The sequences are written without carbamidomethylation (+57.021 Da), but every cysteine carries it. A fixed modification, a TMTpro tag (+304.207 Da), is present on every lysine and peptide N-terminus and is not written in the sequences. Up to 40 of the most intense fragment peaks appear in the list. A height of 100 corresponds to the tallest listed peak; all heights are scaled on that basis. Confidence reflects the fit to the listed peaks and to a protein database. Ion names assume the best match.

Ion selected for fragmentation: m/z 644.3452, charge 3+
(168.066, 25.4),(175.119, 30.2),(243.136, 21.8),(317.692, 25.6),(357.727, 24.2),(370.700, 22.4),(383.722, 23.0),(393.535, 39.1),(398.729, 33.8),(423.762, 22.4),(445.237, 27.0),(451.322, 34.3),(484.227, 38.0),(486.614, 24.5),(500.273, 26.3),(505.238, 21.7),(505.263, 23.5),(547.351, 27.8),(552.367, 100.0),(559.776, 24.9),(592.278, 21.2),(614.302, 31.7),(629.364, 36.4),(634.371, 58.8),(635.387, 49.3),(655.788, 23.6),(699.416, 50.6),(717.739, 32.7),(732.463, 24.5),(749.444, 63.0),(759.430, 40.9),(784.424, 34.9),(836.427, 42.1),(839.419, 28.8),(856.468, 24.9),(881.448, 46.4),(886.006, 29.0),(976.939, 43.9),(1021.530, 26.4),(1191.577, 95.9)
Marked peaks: y1 at 451.322, y2 at 552.367, y3 at 699.416, y4^2 at 398.729, b3 at 634.371, b6 at 1021.530
Proposed sequence: TIDLCNNPM(+15.99)TK
Reliability: very high, 99%
Elemental formula: C69[13C]14H141N17[15N]4O26S2
Error: -0.6 ppm
Bond coverage: 6 of 10
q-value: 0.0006
Source protein: UDP-glucose:glycoprotein glucosyltransferase 1 (UGGT1, Q9NYU2)
Taxon: Homo sapiens
Neutral mass: 1930.014 Da

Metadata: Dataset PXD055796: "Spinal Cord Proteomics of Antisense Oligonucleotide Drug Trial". The origin of the sample is Homo sapiens. Conditions of this sample: run type: fraction series; material: spinal cord tissue; extract: high-pH reversed-phase peptide fraction; fraction: 05. The proteins were cleaved with trypsin. Fragmentation was carried out by HCD, with Orbitrap Astral as the instrument.